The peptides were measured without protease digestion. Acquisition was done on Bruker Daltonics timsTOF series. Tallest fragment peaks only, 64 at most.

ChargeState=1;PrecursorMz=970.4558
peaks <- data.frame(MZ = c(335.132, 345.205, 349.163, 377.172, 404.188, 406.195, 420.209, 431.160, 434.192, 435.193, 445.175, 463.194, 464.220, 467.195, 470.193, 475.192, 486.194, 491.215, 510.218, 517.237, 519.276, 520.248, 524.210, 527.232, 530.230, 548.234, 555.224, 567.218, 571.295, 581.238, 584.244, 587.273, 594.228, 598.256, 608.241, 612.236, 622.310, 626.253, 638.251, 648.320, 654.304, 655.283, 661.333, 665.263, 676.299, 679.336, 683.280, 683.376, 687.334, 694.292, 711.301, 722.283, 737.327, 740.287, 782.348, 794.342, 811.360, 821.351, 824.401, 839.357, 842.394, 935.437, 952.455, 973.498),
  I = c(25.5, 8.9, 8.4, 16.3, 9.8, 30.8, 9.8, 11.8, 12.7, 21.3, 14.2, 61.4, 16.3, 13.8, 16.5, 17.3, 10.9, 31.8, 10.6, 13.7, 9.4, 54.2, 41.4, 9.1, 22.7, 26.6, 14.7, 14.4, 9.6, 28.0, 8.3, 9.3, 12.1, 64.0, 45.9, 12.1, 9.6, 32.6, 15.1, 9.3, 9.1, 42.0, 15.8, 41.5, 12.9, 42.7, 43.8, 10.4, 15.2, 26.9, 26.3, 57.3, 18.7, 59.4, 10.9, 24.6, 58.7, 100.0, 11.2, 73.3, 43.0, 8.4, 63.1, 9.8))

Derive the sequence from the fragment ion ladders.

Neutral mass 969.449 Da (precursor m/z 970.4558, 1+).

In the y series, reading runs from the C-terminus and begins at water plus a proton (19.018):
y? 345.205: +326.187 = a gap, not read here
y? 622.310: +277.105 = a gap that could be N + Y
y? 679.336: +57.026 = G
y? 842.394: +163.058 = Y
What remains between the final y ion and the whole peptide (MH+)? 128.06 = a gap that could be Q, or A + G

b series, reading in from the N-terminus, initial value a proton (1.007):
b? 463.194: +462.187 = a gap, not read here
b? 626.253: +163.059 = Y
b? 683.280: +57.027 = G
b? 740.287: +57.007 = G
b? 839.357: +99.070 = V
MH+ minus water minus the last b ion: 113.09 = L/I

Given the precursor mass, the b ion at 463.194 and the y ion at 622.310 break bonds that are 114.04 apart: maybe N, or G + G

Combined: <gap 128.06>YG<gap 114.04>YGGVL. These steps give only the mass of each gap. L = Leu or Ile.

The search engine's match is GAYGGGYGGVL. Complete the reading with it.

128.06 = GA (calculated 128.059)
114.04 = GG (calculated 114.043)
Whole peptide: calculated 969.456 Da, measured 969.449.

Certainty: confident, 99%
Annotated peaks:
335.132  internal-YGGG
345.205  y4
377.172  internal-YGGV
435.193  a6
445.175  b6-H2O
463.194  b6
598.256  a7
608.241  b7-H2O
622.310  y7
626.253  b7
655.283  a8
665.263  b8-H2O
679.336  y8
683.280  b8
722.283  b9-H2O
740.287  b9
811.360  a10
821.351  b10-H2O
839.357  b10
842.394  y9
952.455  parent-H2O